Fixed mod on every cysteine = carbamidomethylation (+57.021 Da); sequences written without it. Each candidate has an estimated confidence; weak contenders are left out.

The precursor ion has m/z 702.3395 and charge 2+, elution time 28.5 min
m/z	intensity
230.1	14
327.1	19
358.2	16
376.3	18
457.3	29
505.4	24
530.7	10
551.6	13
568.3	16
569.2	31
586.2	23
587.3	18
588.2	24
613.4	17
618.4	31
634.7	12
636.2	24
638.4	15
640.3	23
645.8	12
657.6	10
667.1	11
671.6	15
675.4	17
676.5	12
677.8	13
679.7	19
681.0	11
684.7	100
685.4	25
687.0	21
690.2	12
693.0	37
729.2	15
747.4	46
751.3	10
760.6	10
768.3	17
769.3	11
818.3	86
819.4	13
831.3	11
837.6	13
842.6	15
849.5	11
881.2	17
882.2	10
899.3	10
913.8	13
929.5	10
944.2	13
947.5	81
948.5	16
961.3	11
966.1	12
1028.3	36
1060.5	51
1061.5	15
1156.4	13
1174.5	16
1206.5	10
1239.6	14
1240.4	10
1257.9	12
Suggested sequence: NDNLEAELEQTK
Confidence: 0.99
Molecular formula: C57H94N16O25
Calculated mass: 1402.6576 Da
Mass error: +4.9 ppm
Intensity explained: 51%
Backbone bonds with an ion: 8 of 11
Residues whose order the peaks leave open: N1-D2, Q10-K12
Marked peaks:
m/z 230.1: b2
m/z 327.1: b3-NH3
m/z 358.2: y3-H2O
m/z 376.3: y3
m/z 457.3: b4
m/z 568.3: b5-H2O
m/z 569.2: b5-NH3
m/z 586.2: b5
m/z 618.4: y5
m/z 640.3: b6-NH3
m/z 693.0: precursor-H2O++
m/z 747.4: y6
m/z 768.3: b7-H2O
m/z 818.3: y7
m/z 819.4: y7 iso1
m/z 899.3: b8
m/z 929.5: y8-H2O
m/z 947.5: y8
m/z 948.5: y8 iso1
m/z 1028.3: b9
m/z 1060.5: y9
m/z 1061.5: y9 iso1
m/z 1174.5: y10
m/z 1239.6: b11-H2O
m/z 1240.4: b11-H2O iso1

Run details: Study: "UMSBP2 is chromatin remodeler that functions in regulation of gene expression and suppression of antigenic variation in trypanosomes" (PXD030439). Biological source: Trypanosoma brucei. Sample details: material: cell lysate; treatment: affinity pull-down with TbUMSBP2 bait; extract: high-salt eluate, SDS-PAGE gel band, tryptic digest. Enzyme used for proteolysis: trypsin. How were the spectra acquired? On LTQ Orbitrap, using CID. The fragment scans are low resolution (about ±0.5 m/z).